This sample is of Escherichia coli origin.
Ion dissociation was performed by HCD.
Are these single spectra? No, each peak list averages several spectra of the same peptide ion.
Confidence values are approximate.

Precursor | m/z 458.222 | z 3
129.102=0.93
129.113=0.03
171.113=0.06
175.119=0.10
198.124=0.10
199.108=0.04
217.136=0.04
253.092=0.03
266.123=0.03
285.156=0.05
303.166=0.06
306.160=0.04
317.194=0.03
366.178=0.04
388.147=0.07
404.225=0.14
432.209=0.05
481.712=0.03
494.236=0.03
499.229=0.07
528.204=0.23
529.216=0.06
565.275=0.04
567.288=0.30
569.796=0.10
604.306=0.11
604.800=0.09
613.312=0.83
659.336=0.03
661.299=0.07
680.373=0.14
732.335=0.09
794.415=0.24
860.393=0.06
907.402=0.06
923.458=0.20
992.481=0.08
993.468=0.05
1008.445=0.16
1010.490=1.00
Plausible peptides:
* M(+15.99)SKSENLYSAAR [0.99]
PTMs: oxidation on M1 | Share of listed intensity explained: 61% | From protein: Glutamate-1-semialdehyde 2,1-aminomutase (hemL, P23893) | Position in protein: 1-12 | Organism: Escherichia coli | Residues whose order the peaks leave open: none
Peaks accounted for:
129.102=0.93 = ?
129.113=0.03 = imm. R
171.113=0.06 = ?
175.119=0.10 = y1
198.124=0.10 = ?
199.108=0.04 = ?
217.136=0.04 = ?
253.092=0.03 = ?
266.123=0.03 = ?
285.156=0.05 = internal SKS-H2O
303.166=0.06 = internal SKS
306.160=0.04 = ?
317.194=0.03 = y3
366.178=0.04 = ?
388.147=0.07 = ?
404.225=0.14 = y4
432.209=0.05 = internal SKSE
481.712=0.03 = ?
494.236=0.03 = ?
499.229=0.07 = ?
528.204=0.23 = ?
529.216=0.06 = ?
565.275=0.04 = ?
567.288=0.30 = y5
569.796=0.10 = y10++
604.306=0.11 = y11-H2O++
604.800=0.09 = y11-NH3++
613.312=0.83 = y11++
659.336=0.03 = ?
661.299=0.07 = ?
680.373=0.14 = y6
732.335=0.09 = ?
794.415=0.24 = y7
860.393=0.06 = ?
907.402=0.06 = ?
923.458=0.20 = y8
992.481=0.08 = y9-H2O
993.468=0.05 = y9-NH3
1008.445=0.16 = ?
1010.490=1.00 = y9